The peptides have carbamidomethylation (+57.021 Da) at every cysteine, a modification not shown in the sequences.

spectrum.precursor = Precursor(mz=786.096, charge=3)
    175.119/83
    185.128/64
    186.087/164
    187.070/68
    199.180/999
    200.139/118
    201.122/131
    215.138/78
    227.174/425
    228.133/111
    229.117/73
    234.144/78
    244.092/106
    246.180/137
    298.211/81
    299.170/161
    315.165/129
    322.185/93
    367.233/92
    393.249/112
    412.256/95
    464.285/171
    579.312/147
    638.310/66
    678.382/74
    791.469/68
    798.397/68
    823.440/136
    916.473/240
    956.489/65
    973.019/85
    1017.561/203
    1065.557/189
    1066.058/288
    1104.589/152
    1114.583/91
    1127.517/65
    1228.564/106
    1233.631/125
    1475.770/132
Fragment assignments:
- y2 +VK, 246.180
- y3 +F, 393.249
- y4 +A, 464.285
- y5 +D, 579.312
- y6 +V, 678.382
- y7 +L, 791.469
- y9 +PE, 1017.561
- y10 +S, 1104.589
- y11 +E, 1233.631
- y14 +GGK, 1475.770
- y16^2 +GL, 823.440
- y18^2 +GE, 916.473
- y19^2 +L, 973.019
- y21^2 +AN, 1065.557
- b2 +LI, 227.174
- b3 +A, 298.211
- b4 +N, 412.256
- a2, 199.180
- internal IA, 185.128
- internal AN, 186.087
- internal GE, 187.070
- internal NL-28, 200.139
- internal NL, 228.133
- internal GEG, 244.092
- internal IAN, 299.170
- internal GKE, 315.165
- y21^2+i, 1066.058
Putative IDs:
* LIANLGEGLGGKESPELVDAFVK [99%]
Modifications: none
Elemental formula: C106H174N26O34
Intensity explained: 81%
Backbone bonds with an ion: 15 of 22
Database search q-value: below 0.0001
Protein match: Uroporphyrinogen decarboxylase (hemE, B7GB77)
Organism: Phaeodactylum tricornutum

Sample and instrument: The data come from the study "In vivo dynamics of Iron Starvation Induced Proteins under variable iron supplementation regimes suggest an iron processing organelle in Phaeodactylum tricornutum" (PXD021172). The sample is from Phaeodactylum tricornutum. Sample details: material: cells. Cleavage enzyme: trypsin. Instrument of acquisition: Q Exactive Plus.